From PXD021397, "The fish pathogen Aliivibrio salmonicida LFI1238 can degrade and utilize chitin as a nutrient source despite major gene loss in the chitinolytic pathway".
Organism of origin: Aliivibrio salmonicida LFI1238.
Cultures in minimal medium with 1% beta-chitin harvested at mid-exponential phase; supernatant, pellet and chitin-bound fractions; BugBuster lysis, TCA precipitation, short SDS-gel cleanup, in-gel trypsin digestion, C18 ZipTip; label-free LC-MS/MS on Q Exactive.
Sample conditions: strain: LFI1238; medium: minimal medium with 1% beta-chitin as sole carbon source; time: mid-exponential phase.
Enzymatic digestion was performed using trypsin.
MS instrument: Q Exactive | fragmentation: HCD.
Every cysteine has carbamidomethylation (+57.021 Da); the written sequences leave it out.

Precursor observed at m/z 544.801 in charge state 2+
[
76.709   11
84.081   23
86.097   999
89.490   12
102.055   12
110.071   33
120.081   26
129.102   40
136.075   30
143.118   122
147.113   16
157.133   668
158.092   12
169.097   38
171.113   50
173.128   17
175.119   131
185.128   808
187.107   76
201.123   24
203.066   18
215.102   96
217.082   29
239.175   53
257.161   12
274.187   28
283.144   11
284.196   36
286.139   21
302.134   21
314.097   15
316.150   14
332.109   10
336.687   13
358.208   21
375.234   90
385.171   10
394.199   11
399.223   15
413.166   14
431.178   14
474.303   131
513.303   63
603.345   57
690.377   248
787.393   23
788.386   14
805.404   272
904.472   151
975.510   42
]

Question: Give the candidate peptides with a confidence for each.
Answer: LAVDSEVTVR
Reliability: 0.99

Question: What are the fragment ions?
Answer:
mz,ion
86.097,Imm-L/I
185.128,b2+
157.133,a2+
805.404,y7+
690.377,y6+
904.472,y8+
175.119,y1+
474.303,y4+
143.118,int AV-CO
215.102,int VD
375.234,y3+
187.107,int VD-CO
603.345,y5+
171.113,int AV
975.510,y9+
284.196,b3+
217.082,int SE
274.187,y2+
201.123,int VT
787.393,y7-H2O+
286.139,int AVD
358.208,y3-NH3+
302.134,int VDS
203.066,int DS
173.128,int VT-CO
399.223,b4+
314.097,int DSE-H2O
316.150,int SEV
431.178,int VDSE
336.687,y6-H2O++
257.161,y2-NH3+
102.055,Imm-E
158.092,y1-NH3+
394.199,y7-H2O++
332.109,int DSE

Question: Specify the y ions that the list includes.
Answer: y1, y2, y3, y4, y5, y6, y7, y8 and y9.

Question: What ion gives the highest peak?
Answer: Peak at m/z 86.097, assigned Imm-L/I: the immonium ion of leucine or isoleucine.

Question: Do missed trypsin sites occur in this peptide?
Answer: None present.

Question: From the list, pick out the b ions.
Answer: b2, b3 and b4.